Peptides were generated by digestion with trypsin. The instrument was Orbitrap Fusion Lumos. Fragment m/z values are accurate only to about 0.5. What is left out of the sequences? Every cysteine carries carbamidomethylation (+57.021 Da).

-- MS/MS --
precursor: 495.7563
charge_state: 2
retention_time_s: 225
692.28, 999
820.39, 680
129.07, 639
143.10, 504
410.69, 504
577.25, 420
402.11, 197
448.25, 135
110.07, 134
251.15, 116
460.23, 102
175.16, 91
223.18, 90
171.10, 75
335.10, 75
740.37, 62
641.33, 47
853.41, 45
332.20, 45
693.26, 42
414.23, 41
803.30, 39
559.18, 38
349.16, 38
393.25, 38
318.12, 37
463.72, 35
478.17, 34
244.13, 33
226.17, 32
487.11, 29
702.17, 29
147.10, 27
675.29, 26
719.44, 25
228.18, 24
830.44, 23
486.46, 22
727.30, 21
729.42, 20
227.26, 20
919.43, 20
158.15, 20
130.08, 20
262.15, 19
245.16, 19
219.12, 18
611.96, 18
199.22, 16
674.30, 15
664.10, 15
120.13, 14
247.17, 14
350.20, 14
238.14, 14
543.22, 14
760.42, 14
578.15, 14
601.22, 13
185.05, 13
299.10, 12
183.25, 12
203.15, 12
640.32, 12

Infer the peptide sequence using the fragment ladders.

Precursor m/z = 495.7563, charge = 2+, neutral mass = 989.498 Da.

y series from the C-terminal end, starting value H2O + H+ (19.018):
y1 175.16: +156.14 = R
y2 335.10: +159.94 = C(+57.02)
y3 448.25: +113.15 = L/I
y4 577.25: +129.00 = E
y5 692.28: +115.03 = D
y6 820.39: +128.11 = K/Q
From the end of the y ladder to the whole peptide (MH+): 170.12 = a gap, perhaps A + V, or G + L/I

From a start of one proton (1.007), the b ions read from the N-terminal end:
b2 171.10: +170.09 = a gap, perhaps A + V, or G + L/I
b4 414.23: +243.13 = a gap, perhaps D + K/Q, or E + N, or G + W, or R + S
b5 543.22: +128.99 = E
MH+ - H2O - last b ion: 429.27 = residues left unassigned

Result: (170.09 Da)(K/Q)DELCR, incomplete where a mass is shown. L stands for leucine or isoleucine, which have the same mass.

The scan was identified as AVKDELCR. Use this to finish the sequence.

170.09 = AV (calculated 170.106)
Calculated mass 989.496 Da; observed 989.498 Da.

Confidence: near certain
Fragment matches:
175.16,y1 +R
335.10,y2 +C
448.25,y3 +L
577.25,y4 +E
692.28,y5 +D
820.39,y6 +K
410.69,y6^2+
460.23,y7^2+ +V
171.10,b2 +AV
414.23,b4 +KD
543.22,b5 +E
318.12,y2-17
559.18,y4-18
675.29,y5-17
803.30,y6-17
143.10,a2
578.15,y4 isotope
693.26,y5 isotope